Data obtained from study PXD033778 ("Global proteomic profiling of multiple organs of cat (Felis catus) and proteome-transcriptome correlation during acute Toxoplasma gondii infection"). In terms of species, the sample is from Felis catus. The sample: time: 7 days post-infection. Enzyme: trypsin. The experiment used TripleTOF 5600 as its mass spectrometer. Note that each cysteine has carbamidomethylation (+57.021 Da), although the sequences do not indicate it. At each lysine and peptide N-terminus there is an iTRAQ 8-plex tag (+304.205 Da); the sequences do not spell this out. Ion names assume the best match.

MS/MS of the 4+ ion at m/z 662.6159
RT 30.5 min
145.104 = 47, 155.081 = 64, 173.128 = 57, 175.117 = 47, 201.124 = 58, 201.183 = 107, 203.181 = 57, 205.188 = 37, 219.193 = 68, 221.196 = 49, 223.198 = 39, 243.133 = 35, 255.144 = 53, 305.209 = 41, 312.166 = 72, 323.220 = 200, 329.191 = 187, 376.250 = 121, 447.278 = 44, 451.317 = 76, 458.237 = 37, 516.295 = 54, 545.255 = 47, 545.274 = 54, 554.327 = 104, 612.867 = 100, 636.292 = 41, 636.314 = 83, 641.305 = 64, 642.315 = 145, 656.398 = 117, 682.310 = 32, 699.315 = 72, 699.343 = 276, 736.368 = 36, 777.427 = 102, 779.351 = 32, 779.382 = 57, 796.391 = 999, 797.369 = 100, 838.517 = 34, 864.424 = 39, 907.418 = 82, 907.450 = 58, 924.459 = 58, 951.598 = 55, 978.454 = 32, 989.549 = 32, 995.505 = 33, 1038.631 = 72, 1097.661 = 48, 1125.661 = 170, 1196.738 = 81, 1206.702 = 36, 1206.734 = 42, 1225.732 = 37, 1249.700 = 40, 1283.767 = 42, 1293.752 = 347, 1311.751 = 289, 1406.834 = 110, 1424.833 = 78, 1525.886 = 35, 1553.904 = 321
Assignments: b3 636.314 | y1 451.317 | b5 864.424 | b6 978.454
Shortlist:
* SEDLDNSIDKTEAGIK, probability 0.90
Elemental formula: C92[13C]21H191N28[15N]3O40; Calculated mass: 2646.4480 Da; Mass error: -5.1 ppm; Share of listed intensity explained: 4%; Cleavages seen: 4 of 15; Protein match: Structural maintenance of chromosomes protein (SMC3, A0ABI7W0R9); Residues: 880-895; Organism: Felis catus; Precursor neutral mass: 2646.434 Da; Residues whose order the peaks leave open: S1-D3, L4-D5, S7-I15